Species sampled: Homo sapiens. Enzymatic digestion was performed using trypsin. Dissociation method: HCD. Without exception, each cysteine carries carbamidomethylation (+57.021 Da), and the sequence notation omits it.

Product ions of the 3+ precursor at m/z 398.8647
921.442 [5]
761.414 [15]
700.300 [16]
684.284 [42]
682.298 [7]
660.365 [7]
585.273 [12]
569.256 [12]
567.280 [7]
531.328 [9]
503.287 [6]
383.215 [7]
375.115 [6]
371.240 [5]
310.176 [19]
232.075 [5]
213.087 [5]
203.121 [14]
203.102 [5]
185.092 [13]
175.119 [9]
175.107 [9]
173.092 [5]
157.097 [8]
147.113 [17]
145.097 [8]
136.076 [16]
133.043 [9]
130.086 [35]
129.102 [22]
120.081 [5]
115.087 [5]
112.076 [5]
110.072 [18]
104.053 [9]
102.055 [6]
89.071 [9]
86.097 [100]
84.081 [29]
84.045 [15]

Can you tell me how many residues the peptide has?
Its length is 10 residues.

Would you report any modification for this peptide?
No, nothing to report.

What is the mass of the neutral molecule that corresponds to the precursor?
From (m/z − 1.00728) × 3 we get 1193.572 Da.

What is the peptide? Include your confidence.
TTACTELRDK - confident

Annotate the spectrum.
immonium L/I (86.097), y1-NH3 (130.086), immonium K-NH3 (84.081), y1-H2O (129.102), y1 (147.113), immonium E-H2O (84.045), y6 (761.414), b2-H2O (185.092), a2 (175.107), immonium C(cam) (133.043), y4 (531.328), y5 (660.365), immonium E (102.055), b2 (203.102), y7 (921.442)